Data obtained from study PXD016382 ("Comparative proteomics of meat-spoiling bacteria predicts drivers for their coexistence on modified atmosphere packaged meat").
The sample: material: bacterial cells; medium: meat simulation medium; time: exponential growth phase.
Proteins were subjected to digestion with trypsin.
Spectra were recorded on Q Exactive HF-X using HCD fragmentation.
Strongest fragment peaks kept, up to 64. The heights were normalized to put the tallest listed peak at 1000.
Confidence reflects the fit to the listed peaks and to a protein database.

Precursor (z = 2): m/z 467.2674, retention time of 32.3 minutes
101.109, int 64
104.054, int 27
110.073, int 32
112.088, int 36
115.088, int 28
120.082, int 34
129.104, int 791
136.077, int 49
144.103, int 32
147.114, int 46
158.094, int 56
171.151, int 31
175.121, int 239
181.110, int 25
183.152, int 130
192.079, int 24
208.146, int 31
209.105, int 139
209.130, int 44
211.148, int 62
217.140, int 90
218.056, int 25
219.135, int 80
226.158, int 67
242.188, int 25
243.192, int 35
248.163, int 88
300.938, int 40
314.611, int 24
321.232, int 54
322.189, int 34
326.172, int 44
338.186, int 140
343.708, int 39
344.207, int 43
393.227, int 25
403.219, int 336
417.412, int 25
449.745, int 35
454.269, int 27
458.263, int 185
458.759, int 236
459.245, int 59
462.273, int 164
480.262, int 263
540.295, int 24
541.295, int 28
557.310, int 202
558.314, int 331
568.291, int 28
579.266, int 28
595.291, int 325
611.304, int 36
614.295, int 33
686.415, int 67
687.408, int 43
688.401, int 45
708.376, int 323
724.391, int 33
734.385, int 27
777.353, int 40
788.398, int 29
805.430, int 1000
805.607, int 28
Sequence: KPLN[Deamidated]SFAR
Probability correct: 0.99
Modifications: deamidation on N4
Precursor error: +13.1 ppm
Share of listed intensity explained: 50%
Backbone bonds with an ion: 6 of 7
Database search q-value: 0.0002
Protein's organism: Leuconostoc gelidum
Measured neutral mass: 932.520 Da
Annotation: {"175.121": "y1 +R", "393.227": "y3 +FA", "480.262": "y4 +S", "595.291": "y5 +N[Deamidated]", "708.376": "y6 +L", "805.430": "y7 +P", "403.219": "y7^2+", "226.158": "b2 +KP", "454.269": "b4 +LN[Deamidated]", "158.094": "y1-17", "788.398": "y7-17", "208.146": "b2-18", "209.130": "b2-17", "321.232": "b3-18", "101.109": "a1", "458.263": "parent-18^2+", "183.152": "int PL-28", "211.148": "int PL", "326.172": "int PLN[Deamidated]", "112.088": "Imm-R-17", "120.082": "Imm-F"}